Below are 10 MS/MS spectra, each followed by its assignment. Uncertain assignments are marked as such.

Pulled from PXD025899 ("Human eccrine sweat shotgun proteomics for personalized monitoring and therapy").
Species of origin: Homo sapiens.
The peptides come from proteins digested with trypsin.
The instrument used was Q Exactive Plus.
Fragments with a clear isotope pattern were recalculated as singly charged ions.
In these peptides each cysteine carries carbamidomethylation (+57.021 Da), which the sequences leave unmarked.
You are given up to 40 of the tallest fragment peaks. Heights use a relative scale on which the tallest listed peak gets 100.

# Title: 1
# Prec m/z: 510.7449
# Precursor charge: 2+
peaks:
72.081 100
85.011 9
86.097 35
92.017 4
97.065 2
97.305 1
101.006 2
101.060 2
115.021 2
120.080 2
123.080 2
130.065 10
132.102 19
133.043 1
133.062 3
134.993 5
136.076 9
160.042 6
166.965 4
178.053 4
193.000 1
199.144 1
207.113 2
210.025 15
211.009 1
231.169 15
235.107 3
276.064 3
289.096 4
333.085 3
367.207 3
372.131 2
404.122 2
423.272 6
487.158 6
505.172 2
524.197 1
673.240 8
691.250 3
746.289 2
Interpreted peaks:
| m/z | ion |
|---|---|
| 132.102 | y1 |
| 231.169 | y2 |
| 276.064 | b2 |
| 333.085 | b3 |
| 404.122 | b4 |
| 505.172 | b5 |
| 691.250 | b6 |
| 487.158 | b5-H2O |
| 673.240 | b6-H2O |
| 199.144 | internal VV |
| 289.096 | internal CGA |
| 72.081 | imm. V |
| 86.097 | imm. L/I |
| 133.043 | imm. C(cam) |
Proposed sequence: DCGATWVVL - 99%
Formula: C45H69N11O14S | Precursor error: +0.6 ppm | Termini: one end was not made by the enzyme

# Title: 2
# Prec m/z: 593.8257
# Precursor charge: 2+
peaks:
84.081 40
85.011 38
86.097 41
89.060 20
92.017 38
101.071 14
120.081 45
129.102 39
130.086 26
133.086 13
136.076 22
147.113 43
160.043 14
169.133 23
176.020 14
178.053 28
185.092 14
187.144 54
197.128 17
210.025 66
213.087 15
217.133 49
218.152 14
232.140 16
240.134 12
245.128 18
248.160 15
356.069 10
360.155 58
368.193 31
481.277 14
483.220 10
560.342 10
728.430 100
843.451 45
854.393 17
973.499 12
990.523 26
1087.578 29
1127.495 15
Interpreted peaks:
| m/z | ion |
|---|---|
| 147.113 | y1 |
| 248.160 | y2 |
| 560.342 | y5 |
| 728.430 | y7 |
| 843.451 | y8 |
| 990.523 | y9 |
| 1087.578 | y10 |
| 197.128 | b2 |
| 129.102 | y1-H2O |
| 130.086 | y1-NH3 |
| 973.499 | y9-NH3 |
| 169.133 | a2 |
| 240.134 | internal PAA |
| 360.155 | internal PFD |
| 368.193 | internal PAAQ |
| 481.277 | internal PAAQI |
| 84.081 | imm. K-NH3 |
| 86.097 | imm. L/I |
| 101.071 | imm. Q |
| 120.081 | imm. F |
Proposed sequence: VPFDPAAQITK - 99%
Formula: C55H87N13O16 | Precursor error: -2.1 ppm | Termini: one end was not made by the enzyme

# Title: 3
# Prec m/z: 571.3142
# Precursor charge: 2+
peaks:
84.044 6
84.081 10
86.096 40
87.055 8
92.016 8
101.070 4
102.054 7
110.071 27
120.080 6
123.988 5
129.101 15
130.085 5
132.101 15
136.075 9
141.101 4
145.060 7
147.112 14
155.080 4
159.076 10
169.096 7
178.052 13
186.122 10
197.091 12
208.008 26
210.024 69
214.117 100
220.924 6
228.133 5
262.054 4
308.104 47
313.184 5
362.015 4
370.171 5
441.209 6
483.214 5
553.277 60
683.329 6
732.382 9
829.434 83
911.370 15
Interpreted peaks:
| m/z | ion |
|---|---|
| 147.112 | y1 |
| 732.382 | y7 |
| 829.434 | y8 |
| 214.117 | b2 |
| 313.184 | b3 |
| 683.329 | b7 |
| 129.101 | y1-H2O |
| 130.085 | y1-NH3 |
| 197.091 | b2-NH3 |
| 186.122 | a2 |
| 145.060 | internal GS |
| 155.080 | internal PG |
| 84.044 | imm. Q-NH3 |
| 84.081 | imm. K-NH3 |
| 86.096 | imm. L/I |
| 87.055 | imm. N |
| 101.070 | imm. Q |
Proposed sequence: VNVPGSQ(+0.98)AQLK - 50% / VNVPGSQAQ(+0.98)LK - 25% / another sequence or form - 25%
The peaks do not settle the modification site.

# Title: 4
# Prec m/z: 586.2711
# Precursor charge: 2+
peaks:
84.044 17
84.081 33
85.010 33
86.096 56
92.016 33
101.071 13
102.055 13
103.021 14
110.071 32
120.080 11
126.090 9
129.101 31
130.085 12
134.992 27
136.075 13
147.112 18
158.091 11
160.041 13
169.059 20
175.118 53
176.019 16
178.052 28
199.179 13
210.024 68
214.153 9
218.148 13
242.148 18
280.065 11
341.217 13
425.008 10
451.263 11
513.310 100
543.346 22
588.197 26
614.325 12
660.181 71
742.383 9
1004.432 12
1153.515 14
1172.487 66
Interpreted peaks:
| m/z | ion |
|---|---|
| 175.118 | y1 |
| 451.263 | y3 |
| 614.325 | y4 |
| 742.383 | y5 |
| 169.059 | b2-NH3 |
| 101.071 | a1 |
| 158.091 | a2 |
| 84.044 | imm. E-H2O |
| 86.096 | imm. L/I |
| 102.055 | imm. E |
| 136.075 | imm. Y |
Proposed sequence: QGEDQYYLR - 80% / another sequence or form - 20%

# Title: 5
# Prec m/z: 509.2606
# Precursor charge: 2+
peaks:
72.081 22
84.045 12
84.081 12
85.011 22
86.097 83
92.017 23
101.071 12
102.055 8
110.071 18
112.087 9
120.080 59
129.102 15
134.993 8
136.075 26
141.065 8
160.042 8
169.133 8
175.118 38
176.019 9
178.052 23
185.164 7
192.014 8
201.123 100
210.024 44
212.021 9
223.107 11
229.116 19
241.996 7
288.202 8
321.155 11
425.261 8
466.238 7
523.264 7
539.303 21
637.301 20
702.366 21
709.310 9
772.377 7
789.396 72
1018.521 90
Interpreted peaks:
| m/z | ion |
|---|---|
| 175.118 | y1 |
| 288.202 | y2 |
| 425.261 | y3 |
| 539.303 | y4 |
| 702.366 | y5 |
| 789.396 | y6 |
| 229.116 | b2 |
| 772.377 | y6-NH3 |
| 201.123 | a2 |
| 86.097 | imm. L/I |
| 110.071 | imm. H |
| 112.087 | imm. R-NH3 |
| 136.075 | imm. Y |
Proposed sequence: DLSYNHLR - 99%
Formula: C44H68N14O14 | Precursor error: +2.7 ppm | Termini: one end was not made by the enzyme

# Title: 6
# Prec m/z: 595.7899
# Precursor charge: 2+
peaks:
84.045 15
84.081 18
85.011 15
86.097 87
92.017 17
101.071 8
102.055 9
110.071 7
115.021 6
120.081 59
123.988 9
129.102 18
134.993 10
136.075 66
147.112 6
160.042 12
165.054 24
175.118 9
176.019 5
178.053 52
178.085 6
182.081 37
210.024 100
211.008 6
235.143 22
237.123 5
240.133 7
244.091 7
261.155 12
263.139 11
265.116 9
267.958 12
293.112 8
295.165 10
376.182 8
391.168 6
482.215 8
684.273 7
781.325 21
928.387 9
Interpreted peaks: no assignments
Proposed sequence: not identified

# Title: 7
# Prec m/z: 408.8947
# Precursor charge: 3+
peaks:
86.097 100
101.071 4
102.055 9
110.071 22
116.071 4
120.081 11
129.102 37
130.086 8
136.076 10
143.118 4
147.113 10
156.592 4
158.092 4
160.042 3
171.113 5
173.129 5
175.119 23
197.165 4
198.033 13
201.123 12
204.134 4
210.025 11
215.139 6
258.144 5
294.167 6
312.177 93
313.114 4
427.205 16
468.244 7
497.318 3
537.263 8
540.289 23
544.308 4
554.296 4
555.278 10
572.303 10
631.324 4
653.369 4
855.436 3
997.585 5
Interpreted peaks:
| m/z | ion |
|---|---|
| 175.119 | y1 |
| 312.177 | y2 |
| 156.592 | y2++ |
| 427.205 | y3 |
| 540.289 | y4 |
| 653.369 | y5 |
| 572.303 | b5 |
| 158.092 | y1-NH3 |
| 294.167 | y2-H2O |
| 468.244 | b4-NH3 |
| 554.296 | b5-H2O |
| 555.278 | b5-NH3 |
| 544.308 | a5 |
| 173.129 | internal SL-CO |
| 201.123 | internal SL |
| 86.097 | imm. L/I |
| 102.055 | imm. E |
| 110.071 | imm. H |
Proposed sequence: KLENSLLDHR - 99%
Formula: C52H89N17O17 | Precursor error: +0.0 ppm | Termini: one end was not made by the enzyme

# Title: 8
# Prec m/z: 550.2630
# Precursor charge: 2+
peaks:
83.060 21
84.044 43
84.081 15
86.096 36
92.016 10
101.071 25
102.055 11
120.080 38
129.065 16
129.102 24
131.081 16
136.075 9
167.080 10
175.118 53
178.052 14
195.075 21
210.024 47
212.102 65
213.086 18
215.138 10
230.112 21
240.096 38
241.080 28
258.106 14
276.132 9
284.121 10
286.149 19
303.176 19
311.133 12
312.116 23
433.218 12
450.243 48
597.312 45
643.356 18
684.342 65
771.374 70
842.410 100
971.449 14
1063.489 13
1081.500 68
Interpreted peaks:
| m/z | ion |
|---|---|
| 175.118 | y1 |
| 303.176 | y2 |
| 450.243 | y3 |
| 597.312 | y4 |
| 684.342 | y5 |
| 771.374 | y6 |
| 842.410 | y7 |
| 971.449 | y8 |
| 258.106 | b2 |
| 286.149 | y2-NH3 |
| 433.218 | y3-NH3 |
| 240.096 | b2-H2O |
| 241.080 | b2-NH3 |
| 311.133 | b3-H2O |
| 312.116 | b3-NH3 |
| 101.071 | a1 |
| 230.112 | a2 |
| 276.132 | internal FQ |
| 84.044 | imm. E-H2O |
| 102.055 | imm. E |
| 120.080 | imm. F |
Proposed sequence: QEASSFFQR - 99%
Formula: C48H70N14O16 | Precursor error: +1.8 ppm | Termini: one end was not made by the enzyme

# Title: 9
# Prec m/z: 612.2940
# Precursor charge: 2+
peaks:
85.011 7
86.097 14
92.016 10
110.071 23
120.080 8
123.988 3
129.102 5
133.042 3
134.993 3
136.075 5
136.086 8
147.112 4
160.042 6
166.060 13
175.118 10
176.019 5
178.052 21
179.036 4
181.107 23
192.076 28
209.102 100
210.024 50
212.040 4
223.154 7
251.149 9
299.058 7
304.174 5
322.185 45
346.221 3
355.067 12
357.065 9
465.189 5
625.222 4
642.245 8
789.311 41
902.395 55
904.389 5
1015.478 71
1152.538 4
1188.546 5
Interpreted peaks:
| m/z | ion |
|---|---|
| 175.118 | y1 |
| 642.245 | y4 |
| 789.311 | y5 |
| 1015.478 | y7 |
| 1152.538 | y8 |
| 209.102 | b2 |
| 322.185 | b3 |
| 902.395 | b7 |
| 465.189 | y3-NH3 |
| 625.222 | y4-NH3 |
| 304.174 | b3-H2O |
| 181.107 | a2 |
| 223.154 | internal HL-CO |
| 251.149 | internal HL |
| 86.097 | imm. L/I |
| 110.071 | imm. H |
| 120.080 | imm. F |
| 133.042 | imm. C(cam) |
Proposed sequence: AHLIFCCFR - 99%
Formula: C55H82N16O12S2 | Precursor error: -0.4 ppm | Termini: one end was not made by the enzyme

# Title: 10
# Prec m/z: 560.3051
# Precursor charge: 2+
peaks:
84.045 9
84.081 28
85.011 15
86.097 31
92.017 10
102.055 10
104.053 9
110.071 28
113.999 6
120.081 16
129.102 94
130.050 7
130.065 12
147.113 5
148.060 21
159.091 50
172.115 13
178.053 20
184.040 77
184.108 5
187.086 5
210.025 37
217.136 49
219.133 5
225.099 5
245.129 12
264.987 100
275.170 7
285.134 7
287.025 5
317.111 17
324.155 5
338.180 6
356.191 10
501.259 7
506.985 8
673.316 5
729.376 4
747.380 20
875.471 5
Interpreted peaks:
| m/z | ion |
|---|---|
| 219.133 | y2 |
| 356.191 | y3 |
| 747.380 | y6 |
| 875.471 | y7 |
| 245.129 | b2 |
| 338.180 | y3-H2O |
| 729.376 | y6-H2O |
| 217.136 | a2 |
| 84.081 | imm. K-NH3 |
| 86.097 | imm. L/I |
| 104.053 | imm. M |
| 110.071 | imm. H |
| 120.081 | imm. F |
Proposed sequence: MIKPFFHSL - 65% / another sequence or form - 35%